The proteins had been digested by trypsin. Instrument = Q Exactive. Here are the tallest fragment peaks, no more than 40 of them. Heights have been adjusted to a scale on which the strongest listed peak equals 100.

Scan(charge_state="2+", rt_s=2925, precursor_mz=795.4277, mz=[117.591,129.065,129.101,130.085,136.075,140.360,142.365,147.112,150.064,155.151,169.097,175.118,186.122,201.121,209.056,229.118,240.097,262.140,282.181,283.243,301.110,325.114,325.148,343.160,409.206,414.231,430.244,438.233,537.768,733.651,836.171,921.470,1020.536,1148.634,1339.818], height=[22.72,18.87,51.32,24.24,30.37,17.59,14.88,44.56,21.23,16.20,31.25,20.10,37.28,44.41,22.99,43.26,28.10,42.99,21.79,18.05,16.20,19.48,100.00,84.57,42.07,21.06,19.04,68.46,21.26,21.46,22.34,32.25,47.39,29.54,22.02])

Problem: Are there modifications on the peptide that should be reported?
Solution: No reportable modification.

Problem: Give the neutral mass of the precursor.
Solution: 1588.841 Da; that is (m/z − 1.00728) times 2.

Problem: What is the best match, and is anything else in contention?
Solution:
  VENVKVGDQVLFDK, probability 0.99

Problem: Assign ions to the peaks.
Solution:
147.112 y1
262.140 y2
409.206 y3
921.470 y8
1020.536 y9
1148.634 y10
229.118 b2
343.160 b3
129.101 y1-H2O
130.085 y1-NH3
325.148 b3-H2O
201.121 a2

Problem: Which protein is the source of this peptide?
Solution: Co-chaperonin GroES (groS, A0A0K2GAU8), residues 59 to 72.